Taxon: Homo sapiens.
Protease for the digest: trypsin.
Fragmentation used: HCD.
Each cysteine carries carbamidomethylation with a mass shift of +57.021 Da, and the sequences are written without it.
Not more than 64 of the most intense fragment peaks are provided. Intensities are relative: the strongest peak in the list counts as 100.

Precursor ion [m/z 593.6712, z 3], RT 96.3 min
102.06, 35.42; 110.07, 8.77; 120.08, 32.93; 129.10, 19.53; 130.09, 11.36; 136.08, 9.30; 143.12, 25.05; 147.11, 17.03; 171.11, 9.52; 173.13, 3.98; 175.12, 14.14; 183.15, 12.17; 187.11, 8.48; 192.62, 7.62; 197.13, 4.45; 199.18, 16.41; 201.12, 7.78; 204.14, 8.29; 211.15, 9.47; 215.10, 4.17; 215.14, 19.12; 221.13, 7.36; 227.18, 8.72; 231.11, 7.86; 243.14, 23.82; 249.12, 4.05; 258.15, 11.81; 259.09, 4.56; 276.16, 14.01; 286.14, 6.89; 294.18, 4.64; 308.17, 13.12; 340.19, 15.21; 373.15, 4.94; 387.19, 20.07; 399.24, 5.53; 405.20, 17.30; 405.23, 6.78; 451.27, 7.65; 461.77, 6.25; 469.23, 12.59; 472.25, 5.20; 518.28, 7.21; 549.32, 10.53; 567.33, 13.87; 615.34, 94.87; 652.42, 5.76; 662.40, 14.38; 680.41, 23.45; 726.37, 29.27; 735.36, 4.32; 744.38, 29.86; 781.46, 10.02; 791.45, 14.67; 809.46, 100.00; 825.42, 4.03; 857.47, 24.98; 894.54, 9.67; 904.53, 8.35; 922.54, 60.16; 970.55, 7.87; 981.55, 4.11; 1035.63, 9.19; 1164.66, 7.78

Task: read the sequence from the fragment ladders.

The precursor ion at m/z 593.6712 carries charge 3+, so its neutral mass is 1777.992 Da.

Start at 19.018 (water plus a proton) and follow the y series from the C-terminus:
y1 147.11: +128.09 = K
y2 276.16: +129.05 = a mass that would fit E
y3 405.20: +129.04 = E
y4 518.28: +113.08 = L/I
y5 615.34: +97.06 = P
y6 744.38: +129.04 = E
y7 857.47: +113.09 = L/I
y8 970.55: +113.08 = L/I
From the final y ion to the whole peptide (MH+): 808.45 = a gap (residues unknown)

Reading the b ions from the N-terminus, with a proton (1.007) as the start:
b2 243.14: +242.13 = a mass that would fit E + L/I, or K + N
b3 399.24: +156.10 = R
b5 567.33: +168.09 = a mass that would fit A + P
b6 680.41: +113.08 = L/I
b7 809.46: +129.05 = E
b8 922.54: +113.08 = L/I
b9 1035.63: +113.09 = L/I

Together the steps give {242.13}R{168.09}LELLEPLE{129.05}K, with each open stretch written as its mass. L = Leu or Ile.

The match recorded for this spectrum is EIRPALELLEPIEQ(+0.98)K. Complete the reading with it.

EI accounts for the 242.13 gap (calc. 242.127).
PA accounts for the 168.09 gap (calc. 168.090).
Q(+0.98) accounts for the 129.05 gap (calc. 129.043).
Its calculated mass is 1777.983 Da, and the precursor gives 1777.992.

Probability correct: 0.99
Matched peaks:
- a1, 102.06
- y1-H2O, 129.10
- y1-NH3, 130.09
- y1, 147.11
- int(PI-CO), 183.15
- int(LL-CO), 199.18
- int(PI), 211.15
- a2, 215.14
- int(LL), 227.18
- b2, 243.14
- y2-H2O, 258.15
- int(EQ(+0.98)), 259.09
- y2, 276.16
- y5++, 308.17
- int(LEP), 340.19
- y3-H2O, 387.19
- b3, 399.24
- y3, 405.20
- b7++, 405.23
- b8++, 461.77
- int(EPIE), 469.23
- y4, 518.28
- b5-H2O, 549.32
- b5, 567.33
- y5, 615.34
- a6, 652.42
- b6-H2O, 662.40
- b6, 680.41
- y6-H2O, 726.37
- y6, 744.38
- a7, 781.46
- b7-H2O, 791.45
- b7, 809.46
- y7, 857.47
- a8, 894.54
- b8-H2O, 904.53
- b8, 922.54
- y8, 970.55
- b9, 1035.63